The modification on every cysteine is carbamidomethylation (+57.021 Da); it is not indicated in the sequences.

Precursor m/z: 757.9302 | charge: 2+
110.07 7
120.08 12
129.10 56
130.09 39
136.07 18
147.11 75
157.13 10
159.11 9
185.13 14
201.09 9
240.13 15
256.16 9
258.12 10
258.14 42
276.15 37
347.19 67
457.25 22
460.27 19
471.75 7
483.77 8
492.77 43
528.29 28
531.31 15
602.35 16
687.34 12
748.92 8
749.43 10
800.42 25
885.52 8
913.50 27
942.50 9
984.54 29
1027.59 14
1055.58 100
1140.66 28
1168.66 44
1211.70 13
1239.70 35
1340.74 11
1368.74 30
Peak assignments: 129.10 (y1-H2O), 130.09 (y1-NH3), 147.11 (y1), 157.13 (IA-CO internal), 159.11 (a2), 185.13 (IA internal), 201.09 (AE internal), 256.16 (IAA internal), 258.14 (y2-H2O), 276.15 (y2), 347.19 (y3), 460.27 (y4), 483.77 (b9-H2O++), 492.77 (b9++), 528.29 (b10++), 531.31 (y5), 602.35 (y6), 687.34 (b6), 748.92 (precursor-H2O++), 749.43 (precursor-H2O++ M+1), 800.42 (b7), 913.50 (b8), 984.54 (b9), 1027.59 (a10), 1055.58 (b10), 1140.66 (a11), 1168.66 (b11), 1211.70 (a12), 1239.70 (b12), 1340.74 (a13), 1368.74 (b13)
Candidate sequences:
1. SVNRTELIAAIAEK [almost certain]
PTMs: none; Formula: C65H115N19O22; Calculated mass: 1513.8464 Da; Precursor error: -0.4 ppm; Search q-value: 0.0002; Observed mass: 1513.846 Da; Order not shown by the fragments: S1-E6

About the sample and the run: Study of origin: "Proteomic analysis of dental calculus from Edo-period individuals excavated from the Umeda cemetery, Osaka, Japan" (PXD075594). Experimental condition: organism: Homo sapiens; material: dental calculus (archaeological). Digested with trypsin. Run on Q Exactive Plus, fragmented with HCD.